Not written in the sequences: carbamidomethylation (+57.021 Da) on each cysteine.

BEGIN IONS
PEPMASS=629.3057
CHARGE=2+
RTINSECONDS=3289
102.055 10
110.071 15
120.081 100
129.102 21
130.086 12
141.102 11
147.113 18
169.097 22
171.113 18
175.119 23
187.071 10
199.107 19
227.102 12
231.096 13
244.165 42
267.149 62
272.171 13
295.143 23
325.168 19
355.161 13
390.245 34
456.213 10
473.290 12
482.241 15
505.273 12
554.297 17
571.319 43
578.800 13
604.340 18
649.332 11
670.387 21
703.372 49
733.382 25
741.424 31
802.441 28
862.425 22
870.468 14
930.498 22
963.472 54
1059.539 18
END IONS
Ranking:
* FFTEEVDSRK [90%]
PTMs: none
Chemical formula: C56H84N14O19
Share of listed intensity explained: 46%
Bonds covered: 7 of 9
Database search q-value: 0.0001
Source protein: Complex I assembly factor ACAD9, mitochondrial (Acad9, Q8JZN5)
Peak assignments:
102.06 Imm-E
120.08 Imm-F
129.10 y1-H2O
130.09 y1-NH3
147.11 y1
231.10 int. TE
267.15 a2
295.14 b2
390.25 y3
482.24 y8^2+
505.27 y4
604.34 y5
733.38 y6
862.43 y7
963.47 y8
Further peaks fit a co-eluting peptide: TPEQVTEIANR/2 at m/z 629.33, with y1 175.12, b2 199.11, y6 703.37, y7 802.44, y8 930.50, y9 1059.54

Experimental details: Sample from Mus musculus. The digesting enzyme was trypsin. The mass spectrometer used was Q Exactive Plus, with HCD as the fragmentation method.